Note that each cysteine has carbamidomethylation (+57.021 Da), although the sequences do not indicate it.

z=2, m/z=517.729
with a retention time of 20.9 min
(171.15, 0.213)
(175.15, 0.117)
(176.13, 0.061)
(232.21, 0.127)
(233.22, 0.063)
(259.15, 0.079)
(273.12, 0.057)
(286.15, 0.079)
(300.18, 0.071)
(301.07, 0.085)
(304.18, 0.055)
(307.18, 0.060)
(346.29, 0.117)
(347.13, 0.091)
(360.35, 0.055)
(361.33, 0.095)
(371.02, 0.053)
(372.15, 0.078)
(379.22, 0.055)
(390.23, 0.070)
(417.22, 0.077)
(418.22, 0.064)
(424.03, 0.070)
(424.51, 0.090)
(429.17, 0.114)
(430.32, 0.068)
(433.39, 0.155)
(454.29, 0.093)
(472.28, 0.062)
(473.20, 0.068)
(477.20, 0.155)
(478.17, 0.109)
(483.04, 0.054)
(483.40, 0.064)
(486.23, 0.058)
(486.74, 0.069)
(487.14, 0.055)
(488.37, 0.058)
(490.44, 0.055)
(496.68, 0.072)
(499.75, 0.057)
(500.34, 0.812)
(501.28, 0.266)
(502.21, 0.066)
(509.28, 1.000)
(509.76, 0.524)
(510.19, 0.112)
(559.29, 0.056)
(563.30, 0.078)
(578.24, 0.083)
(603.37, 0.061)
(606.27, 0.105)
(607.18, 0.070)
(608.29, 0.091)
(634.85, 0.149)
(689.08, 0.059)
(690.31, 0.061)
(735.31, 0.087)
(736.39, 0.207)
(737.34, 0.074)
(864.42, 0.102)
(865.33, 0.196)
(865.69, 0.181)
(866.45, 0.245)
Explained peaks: y1 (175.15) | y2 (232.21) | y3 (346.29) | y4 (477.20) | y5 (606.27) | y6 (735.31) | y7 (864.42) | b2 (171.15) | b3 (300.18) | b4 (429.17)
Candidates:
* AVEEEMNGR: 99%
Mods: none | Measured neutral mass: 1033.443 Da

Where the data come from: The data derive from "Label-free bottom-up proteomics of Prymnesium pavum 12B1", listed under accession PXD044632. Species of origin: Prymnesium parvum. Recorded for this sample: strain: 12B1; material: lyophilized cell pellet; extract: tryptic peptides (urea/SDS lysate). The peptides result from digestion with trypsin. The mass spectrometer used was Orbitrap Fusion, with CID as the fragmentation method. Fragment tolerance: 0.5 m/z.